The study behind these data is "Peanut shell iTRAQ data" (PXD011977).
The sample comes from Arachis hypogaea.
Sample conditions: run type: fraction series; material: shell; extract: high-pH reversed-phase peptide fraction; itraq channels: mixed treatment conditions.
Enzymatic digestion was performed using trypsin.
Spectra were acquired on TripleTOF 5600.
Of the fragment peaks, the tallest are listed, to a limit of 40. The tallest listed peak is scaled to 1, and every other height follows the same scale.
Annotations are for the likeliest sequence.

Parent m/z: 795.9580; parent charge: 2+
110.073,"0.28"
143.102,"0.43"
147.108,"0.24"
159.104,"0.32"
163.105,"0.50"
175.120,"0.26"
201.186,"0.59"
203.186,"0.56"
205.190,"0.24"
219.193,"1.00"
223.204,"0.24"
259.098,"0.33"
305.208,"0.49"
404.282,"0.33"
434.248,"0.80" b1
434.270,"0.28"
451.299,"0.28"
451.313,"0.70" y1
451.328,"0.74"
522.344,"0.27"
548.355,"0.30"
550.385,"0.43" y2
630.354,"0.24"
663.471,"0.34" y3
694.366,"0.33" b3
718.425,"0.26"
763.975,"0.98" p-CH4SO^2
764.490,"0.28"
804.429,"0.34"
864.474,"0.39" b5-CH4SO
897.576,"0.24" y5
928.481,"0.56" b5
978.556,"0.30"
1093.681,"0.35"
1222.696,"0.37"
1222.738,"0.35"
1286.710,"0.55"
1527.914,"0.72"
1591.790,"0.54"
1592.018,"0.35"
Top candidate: (+304.21)-ELM(+15.99)AYLVK(+304.21) (0.99)
Formula: C59[13C]14H123N15[15N]2O19S; Monoisotopic mass: 1589.9312 Da; Mass error: -18.7 ppm; Matched intensity: 28%; Bonds covered: 5 of 7; From protein: phosphoglucomutase (alpha-D-glucose-1,6-bisphosphate-dependent) (Ahy_A05g022320, A0A444Z2W0); Residues: 459-466; Order taken from the database: L2-M3, A4-Y5